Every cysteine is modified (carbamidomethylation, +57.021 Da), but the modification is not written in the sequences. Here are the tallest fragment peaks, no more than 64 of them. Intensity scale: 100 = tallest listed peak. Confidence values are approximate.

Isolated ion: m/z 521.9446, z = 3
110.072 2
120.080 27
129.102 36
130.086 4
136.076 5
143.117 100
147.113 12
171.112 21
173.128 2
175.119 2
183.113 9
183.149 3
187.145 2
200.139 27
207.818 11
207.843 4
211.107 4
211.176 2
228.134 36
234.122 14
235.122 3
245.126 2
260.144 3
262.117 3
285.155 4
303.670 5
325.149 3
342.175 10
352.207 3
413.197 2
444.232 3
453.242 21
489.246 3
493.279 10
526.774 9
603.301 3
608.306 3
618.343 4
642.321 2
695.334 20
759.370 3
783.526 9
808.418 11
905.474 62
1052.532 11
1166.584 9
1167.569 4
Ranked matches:
1. GLNLNFPLSDSMKK (0.99)
PTMs: none | Molecular formula: C69H114N18O21S | Calculated mass: 1562.8127 Da | Explained intensity: 82% | Bonds covered: 10 of 13 | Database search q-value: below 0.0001 | Measured neutral mass: 1562.812 Da | Order not shown by the fragments: G1-L2, S11-K13
Marked peaks:
147.113 → y1
493.279 → y4
608.306 → y5
695.334 → y6
808.418 → y7
905.474 → y8
453.242 → y8++
526.774 → y9++
1166.584 → y10
171.112 → b2
285.155 → b3
129.102 → y1-H2O
130.086 → y1-NH3
444.232 → y8-H2O++
642.321 → b6-NH3
143.117 → a2
200.139 → internal-LN-CO
228.134 → internal-LN
234.122 → internal-NF-CO
245.126 → internal-FP
260.144 → internal-MK
262.117 → internal-NF
342.175 → internal-NLN
489.246 → internal-NLNF
120.080 → imm. F

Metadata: Source organism: Burkholderia sp. H5.7(2011). Experimental condition: strain: SRS-46; genome: SAMN08567954; material: cells; treatment: untreated (no uranium); dose: 0 µM uranium; time: 1 day; medium: 4 M medium with 0.04% yeast extract. Protein cleavage by trypsin. What were the spectra measured on? Q Exactive.